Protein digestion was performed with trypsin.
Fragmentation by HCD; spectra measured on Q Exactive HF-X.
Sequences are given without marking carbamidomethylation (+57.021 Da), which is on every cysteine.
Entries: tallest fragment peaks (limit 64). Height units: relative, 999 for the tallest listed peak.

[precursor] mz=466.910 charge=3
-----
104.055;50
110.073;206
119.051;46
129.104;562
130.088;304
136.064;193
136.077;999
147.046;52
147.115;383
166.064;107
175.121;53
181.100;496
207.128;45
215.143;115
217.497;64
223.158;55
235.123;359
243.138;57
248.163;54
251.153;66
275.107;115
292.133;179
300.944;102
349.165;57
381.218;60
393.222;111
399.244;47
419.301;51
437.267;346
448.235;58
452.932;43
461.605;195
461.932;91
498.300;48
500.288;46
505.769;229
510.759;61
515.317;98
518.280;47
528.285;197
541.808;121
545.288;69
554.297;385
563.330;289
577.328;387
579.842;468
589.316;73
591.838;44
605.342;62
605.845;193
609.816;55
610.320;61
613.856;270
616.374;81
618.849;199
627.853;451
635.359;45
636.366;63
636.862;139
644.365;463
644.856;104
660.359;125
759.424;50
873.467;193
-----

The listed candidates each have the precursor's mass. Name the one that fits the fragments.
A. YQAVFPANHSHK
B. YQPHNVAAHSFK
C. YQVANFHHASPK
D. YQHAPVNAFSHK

B

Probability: 0.99
Marked peaks: 110.073 immonium H, 129.104 y1-H2O, 130.088 y1-NH3, 136.077 immonium Y, 147.115 y1, 275.107 b2-NH3, 292.133 b2, 349.165 int PHN, 381.218 y3, 448.235 int PHNV, 505.769 y9++, 518.280 y4, 545.288 y10-H2O++, 554.297 y10++, 589.316 y5, 609.816 y11-NH3++, 610.320 y11-NH3++ 13C, 660.359 y6, 759.424 y7, 873.467 y8